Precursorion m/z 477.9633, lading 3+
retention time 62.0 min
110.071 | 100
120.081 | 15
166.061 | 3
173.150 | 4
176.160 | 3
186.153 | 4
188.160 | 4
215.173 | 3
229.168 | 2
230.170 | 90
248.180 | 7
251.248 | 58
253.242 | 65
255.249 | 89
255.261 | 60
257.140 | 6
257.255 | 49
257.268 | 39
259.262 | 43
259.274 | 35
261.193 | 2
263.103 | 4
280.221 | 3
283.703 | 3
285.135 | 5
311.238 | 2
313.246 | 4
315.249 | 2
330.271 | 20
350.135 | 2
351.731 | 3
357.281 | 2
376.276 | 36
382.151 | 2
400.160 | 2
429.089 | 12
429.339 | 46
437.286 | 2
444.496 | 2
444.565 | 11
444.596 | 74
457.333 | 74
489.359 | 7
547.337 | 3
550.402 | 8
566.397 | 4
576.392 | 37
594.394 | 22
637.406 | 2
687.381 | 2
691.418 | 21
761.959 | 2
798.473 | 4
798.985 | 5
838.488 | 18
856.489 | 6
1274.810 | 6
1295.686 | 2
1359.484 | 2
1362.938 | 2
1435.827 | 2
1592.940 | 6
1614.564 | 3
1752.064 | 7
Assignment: K(tmt)VHFDSIK(tmt)
Confidence: highly likely
Competing matches: (tmt)-KVHFDSIK(tmt) (less likely)
The site of the modification is ambiguous.
Matched intensity: 43% | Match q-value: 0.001 | Precursor neutral mass: 1430.868 Da | Order taken from the database: K1-V2
Explained peaks for the first candidate: 110.071 (immonium H), 120.081 (immonium F), 229.168 (b2^2+), 230.170 (cleaved tag), 330.271 (a1), 350.135 (internal FDS), 376.276 (y1), 400.160 (internal HFD), 429.339 (a2), 457.333 (b2), 489.359 (y2), 566.397 (a3), 576.392 (y3), 594.394 (b3), 691.418 (y4), 838.488 (y5), 856.489 (b5)

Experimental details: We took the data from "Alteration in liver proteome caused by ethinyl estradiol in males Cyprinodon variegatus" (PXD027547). The biological source of the sample is Cyprinodon variegatus. Sample details: run type: fraction series; material: liver; sex: male; TMT mix: 5 ethinyl estradiol 100 ng/L pools and 5 solvent control (DMSO) pools; time: 7 days exposure. The proteins had been digested by trypsin. The experiment used LTQ Orbitrap Elite as its mass spectrometer.